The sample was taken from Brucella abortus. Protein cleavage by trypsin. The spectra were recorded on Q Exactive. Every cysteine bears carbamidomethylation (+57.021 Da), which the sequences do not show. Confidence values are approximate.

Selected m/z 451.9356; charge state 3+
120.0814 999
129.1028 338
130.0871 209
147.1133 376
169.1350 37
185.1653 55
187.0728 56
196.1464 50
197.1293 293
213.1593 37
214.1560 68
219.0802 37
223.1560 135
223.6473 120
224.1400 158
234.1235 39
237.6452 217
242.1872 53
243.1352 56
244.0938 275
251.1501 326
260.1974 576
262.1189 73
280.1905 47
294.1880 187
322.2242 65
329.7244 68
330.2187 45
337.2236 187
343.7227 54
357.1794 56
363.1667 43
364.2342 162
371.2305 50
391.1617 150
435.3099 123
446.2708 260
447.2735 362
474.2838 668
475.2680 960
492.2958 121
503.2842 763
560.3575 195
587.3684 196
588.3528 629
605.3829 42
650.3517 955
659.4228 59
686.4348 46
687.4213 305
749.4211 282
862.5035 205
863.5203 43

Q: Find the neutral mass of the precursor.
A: 1352.785 Da, obtained as 3 × (m/z − 1.00728).

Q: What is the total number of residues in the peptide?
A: Number of residues: 12.

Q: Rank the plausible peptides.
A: {"QLLHLVFGGELK": "confident, 99%"}

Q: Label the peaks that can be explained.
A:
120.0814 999 immonium F
129.1028 338 y(1)-H2O
130.0871 209 y(1)-NH3
147.1133 376 y(1)
169.1350 37 ?
185.1653 55 internal LV-CO
187.0728 56 internal GE
196.1464 50 ?
197.1293 293 ?
213.1593 37 internal LV
214.1560 68 a(2)
219.0802 37 ?
223.1560 135 internal LH-CO
223.6473 120 ?
224.1400 158 b(2)-H2O
234.1235 39 ?
237.6452 217 b(4)-H2O^2
242.1872 53 y(2)-H2O
243.1352 56 internal EL
244.0938 275 internal GGE
251.1501 326 internal LH
260.1974 576 y(2)
262.1189 73 internal FGG
280.1905 47 ?
294.1880 187 b(5)-H2O^2
322.2242 65 ?
329.7244 68 ?
330.2187 45 ?
337.2236 187 b(3)-H2O
343.7227 54 b(6)-H2O^2
357.1794 56 internal GGEL
363.1667 43 ?
364.2342 162 internal LLH
371.2305 50 y(3)-H2O
391.1617 150 internal FGGE
435.3099 123 ?
446.2708 260 ?
447.2735 362 ?
474.2838 668 b(4)-H2O
475.2680 960 b(4)-NH3
492.2958 121 b(4)
503.2842 763 y(5)
560.3575 195 ?
587.3684 196 b(5)-H2O
588.3528 629 b(5)-NH3
605.3829 42 b(5)
650.3517 955 y(6)
659.4228 59 ?
686.4348 46 b(6)-H2O
687.4213 305 b(6)-NH3
749.4211 282 y(7)
862.5035 205 y(8)
863.5203 43 ?

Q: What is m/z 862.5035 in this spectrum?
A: mz=862.5035; ion=y(8); description=the last 8 residues (LVFGGELK), charge 1+